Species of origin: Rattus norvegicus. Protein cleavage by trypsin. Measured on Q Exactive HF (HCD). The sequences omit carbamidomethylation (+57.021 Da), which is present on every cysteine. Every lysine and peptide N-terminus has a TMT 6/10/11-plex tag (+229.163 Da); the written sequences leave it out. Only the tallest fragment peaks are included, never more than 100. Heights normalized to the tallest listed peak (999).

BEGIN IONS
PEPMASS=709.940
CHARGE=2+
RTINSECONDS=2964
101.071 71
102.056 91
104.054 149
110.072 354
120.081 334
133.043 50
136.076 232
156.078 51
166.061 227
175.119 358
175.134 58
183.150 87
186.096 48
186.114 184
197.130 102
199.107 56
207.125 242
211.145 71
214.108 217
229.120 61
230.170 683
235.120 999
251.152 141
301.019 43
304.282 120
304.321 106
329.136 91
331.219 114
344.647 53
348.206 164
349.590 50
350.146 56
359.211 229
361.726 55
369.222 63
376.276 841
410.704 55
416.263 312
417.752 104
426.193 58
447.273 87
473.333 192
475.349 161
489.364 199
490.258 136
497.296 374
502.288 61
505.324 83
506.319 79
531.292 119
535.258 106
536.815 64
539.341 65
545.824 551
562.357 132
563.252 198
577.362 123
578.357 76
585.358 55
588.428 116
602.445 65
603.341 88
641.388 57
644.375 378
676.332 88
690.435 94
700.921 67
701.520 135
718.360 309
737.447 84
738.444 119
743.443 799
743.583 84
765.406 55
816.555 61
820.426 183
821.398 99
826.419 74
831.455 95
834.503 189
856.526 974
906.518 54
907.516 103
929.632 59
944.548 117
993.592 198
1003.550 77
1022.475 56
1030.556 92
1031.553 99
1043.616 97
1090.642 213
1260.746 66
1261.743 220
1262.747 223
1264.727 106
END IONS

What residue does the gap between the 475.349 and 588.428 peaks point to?
The step is 113.079; leucine or isoleucine (L/I) has residue mass 113.084 and matches it.

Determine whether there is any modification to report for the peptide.
No.

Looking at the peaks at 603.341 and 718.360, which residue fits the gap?
They sit 115.019 apart, and that matches aspartate (D) (residue mass 115.027).

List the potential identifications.
EMLDILVK
Confidence in the match: firm
Other possibilities: nothing close

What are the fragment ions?
- E immonium, 102.056
- M immonium, 104.054
- cleaved tag, 230.170
- a1, 331.219
- b1, 359.211
- y1, 376.276
- y2, 475.349
- b2, 490.258
- y3, 588.428
- b3, 603.341
- precursor-H2O 2+, 700.921
- y4, 701.520
- b4, 718.360
- y5, 816.555
- b5, 831.455
- y6, 929.632
- b6, 944.548
- b7, 1043.616

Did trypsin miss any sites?
Count: 0.